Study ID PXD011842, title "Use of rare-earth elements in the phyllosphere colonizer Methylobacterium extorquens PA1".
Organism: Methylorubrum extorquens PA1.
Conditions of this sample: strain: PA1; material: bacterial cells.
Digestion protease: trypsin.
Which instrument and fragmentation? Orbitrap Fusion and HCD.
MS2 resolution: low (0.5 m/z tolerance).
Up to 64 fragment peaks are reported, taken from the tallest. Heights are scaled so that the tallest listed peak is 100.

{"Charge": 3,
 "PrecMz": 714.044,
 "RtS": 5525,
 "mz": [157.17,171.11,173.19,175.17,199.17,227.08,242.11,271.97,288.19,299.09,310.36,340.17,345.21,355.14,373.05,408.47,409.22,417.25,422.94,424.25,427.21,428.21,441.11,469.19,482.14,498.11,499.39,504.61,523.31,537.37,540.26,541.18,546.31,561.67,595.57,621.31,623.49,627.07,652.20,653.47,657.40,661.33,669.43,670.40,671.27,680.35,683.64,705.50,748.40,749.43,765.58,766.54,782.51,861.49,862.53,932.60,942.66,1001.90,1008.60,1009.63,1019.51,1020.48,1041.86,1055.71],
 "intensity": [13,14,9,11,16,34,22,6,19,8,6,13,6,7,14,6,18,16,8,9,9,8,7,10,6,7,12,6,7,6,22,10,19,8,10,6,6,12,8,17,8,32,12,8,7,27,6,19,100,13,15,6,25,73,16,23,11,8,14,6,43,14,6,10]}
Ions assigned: y1 +R at 175.17, y2 +L at 288.19, y3 +E at 417.25, y4 +E at 546.31, y5 +D at 661.33, y6 +S at 748.40, y7 +L at 861.49, y8 +A at 932.60, y9 +S at 1019.51, b2 +VA at 171.11, b3 +A at 242.11, b4 +I at 355.14, b5 +N at 469.19, b6 +A at 540.26, b7 +L at 653.47, b8 +E at 782.51, b10 +PE at 1008.60, y1-H2O at 157.17, b6-NH3 at 523.31, b6+i at 541.18, y6+i at 749.43, b10+i at 1009.63, y9+i at 1020.48
Plausible peptides: {"VAAINALEPEISALSDEELR": "very high, 99%"}
PTMs: none
Monoisotopic mass: 2139.1059 Da
Bonds covered: 17 of 19
Organism: Methylorubrum extorquens